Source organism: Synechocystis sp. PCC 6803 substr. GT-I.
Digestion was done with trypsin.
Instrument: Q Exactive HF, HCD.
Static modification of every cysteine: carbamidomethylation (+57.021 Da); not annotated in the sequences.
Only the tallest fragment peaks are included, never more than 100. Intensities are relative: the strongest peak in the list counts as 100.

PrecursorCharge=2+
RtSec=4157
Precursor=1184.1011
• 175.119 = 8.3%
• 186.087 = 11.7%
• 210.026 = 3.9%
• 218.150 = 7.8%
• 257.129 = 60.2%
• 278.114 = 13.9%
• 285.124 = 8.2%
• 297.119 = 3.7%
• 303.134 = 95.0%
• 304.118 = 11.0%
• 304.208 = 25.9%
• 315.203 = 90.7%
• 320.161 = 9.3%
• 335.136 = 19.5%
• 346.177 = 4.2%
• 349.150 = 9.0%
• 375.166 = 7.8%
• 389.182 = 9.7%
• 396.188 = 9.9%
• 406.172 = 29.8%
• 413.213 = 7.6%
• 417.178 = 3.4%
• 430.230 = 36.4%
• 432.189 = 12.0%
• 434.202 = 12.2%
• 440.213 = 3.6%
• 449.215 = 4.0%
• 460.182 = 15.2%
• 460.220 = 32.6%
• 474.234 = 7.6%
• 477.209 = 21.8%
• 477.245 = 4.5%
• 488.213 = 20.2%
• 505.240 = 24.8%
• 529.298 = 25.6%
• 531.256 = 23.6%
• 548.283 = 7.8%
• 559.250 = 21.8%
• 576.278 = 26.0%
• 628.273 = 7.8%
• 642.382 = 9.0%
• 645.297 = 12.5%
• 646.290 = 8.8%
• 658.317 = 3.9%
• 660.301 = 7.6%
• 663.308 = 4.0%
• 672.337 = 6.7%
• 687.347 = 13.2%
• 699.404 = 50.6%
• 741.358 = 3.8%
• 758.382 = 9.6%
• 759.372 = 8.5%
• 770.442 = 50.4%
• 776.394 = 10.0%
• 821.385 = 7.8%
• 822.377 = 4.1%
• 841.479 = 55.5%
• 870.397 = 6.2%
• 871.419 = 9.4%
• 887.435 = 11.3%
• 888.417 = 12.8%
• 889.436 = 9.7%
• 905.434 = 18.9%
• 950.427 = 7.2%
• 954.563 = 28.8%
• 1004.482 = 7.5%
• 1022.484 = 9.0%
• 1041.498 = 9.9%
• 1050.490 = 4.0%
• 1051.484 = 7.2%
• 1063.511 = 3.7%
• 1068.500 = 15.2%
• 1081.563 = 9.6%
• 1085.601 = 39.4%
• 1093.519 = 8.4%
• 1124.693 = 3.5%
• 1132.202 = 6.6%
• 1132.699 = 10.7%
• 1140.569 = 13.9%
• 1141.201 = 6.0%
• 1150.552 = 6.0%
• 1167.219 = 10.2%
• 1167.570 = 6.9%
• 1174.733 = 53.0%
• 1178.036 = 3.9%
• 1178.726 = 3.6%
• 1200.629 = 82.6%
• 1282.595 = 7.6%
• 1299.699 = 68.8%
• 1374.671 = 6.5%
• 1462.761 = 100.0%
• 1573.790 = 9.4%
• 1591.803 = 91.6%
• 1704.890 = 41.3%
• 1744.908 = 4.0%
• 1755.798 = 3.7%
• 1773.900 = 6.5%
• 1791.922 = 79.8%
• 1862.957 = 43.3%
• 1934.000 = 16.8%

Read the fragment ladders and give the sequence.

The neutral mass of the precursor (m/z 1184.1011, 2+) is 2366.188 Da.

Beginning at water plus a proton (19.018), read the y ions from the C-terminus:
y2 218.150: +199.132 = a mass that would fit A + K
y3 315.203: +97.053 = P
y4 430.230: +115.027 = D
y5 529.298: +99.068 = V
y6 642.382: +113.084 = L/I
y7 699.404: +57.022 = G
y8 770.442: +71.038 = A
y9 841.479: +71.037 = A
y10 954.563: +113.084 = L/I
y11 1085.601: +131.038 = M
y12 1200.629: +115.028 = D
y13 1299.699: +99.070 = V
y14 1462.761: +163.062 = Y
y15 1591.803: +129.042 = E
y16 1704.890: +113.087 = L/I
y17 1791.922: +87.032 = S
y18 1862.957: +71.035 = A
y19 1934.000: +71.043 = A
Last y ion to whole peptide (MH+): 433.19 = an open gap

b series, read from the N-terminus, starting from a proton (1.007):
b 320.161: +319.154 = a mass that would fit R + Y
b 434.202: +114.041 = N
b 505.240: +71.038 = A
b 576.278: +71.038 = A
b 663.308: +87.030 = S
b 776.394: +113.086 = L/I
b 905.434: +129.040 = E
b 1068.500: +163.066 = Y
b 1167.570: +99.070 = V
b 1282.595: +115.025 = D

What the steps support is [319.154]NAASLEYVDMLAAGLVDP[199.132]; they leave the rest open. Each L may be isoleucine.

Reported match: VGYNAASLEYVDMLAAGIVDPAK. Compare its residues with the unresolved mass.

Gap 319.154 -> VGY (319.153)
Gap 199.132 -> AK (199.132)
Whole peptide: calculated 2366.183 Da, measured 2366.188.

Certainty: confident
Ions assigned:
mz,ion
186.087,NA internal
218.150,y2
278.114,YN internal
315.203,y3
320.161,b3
335.136,GYN internal
349.150,YNA internal
406.172,GYNA internal
417.178,b4-NH3
430.230,y4
434.202,b4
477.245,a5
488.213,b5-NH3
505.240,b5
529.298,y5
548.283,a6
559.250,b6-NH3
576.278,b6
642.382,y6
645.297,b7-H2O
646.290,b7-NH3
663.308,b7
699.404,y7
758.382,b8-H2O
759.372,b8-NH3
770.442,y8
776.394,b8
841.479,y9
888.417,b9-NH3
905.434,b9
954.563,y10
1050.490,b10-H2O
1068.500,b10
1085.601,y11
1150.552,b11-NH3
1167.570,b11
1200.629,y12
1282.595,b12
1299.699,y13
1462.761,y14
1573.790,y15-H2O
1591.803,y15
1704.890,y16
1773.900,y17-H2O
1791.922,y17
1862.957,y18
1934.000,y19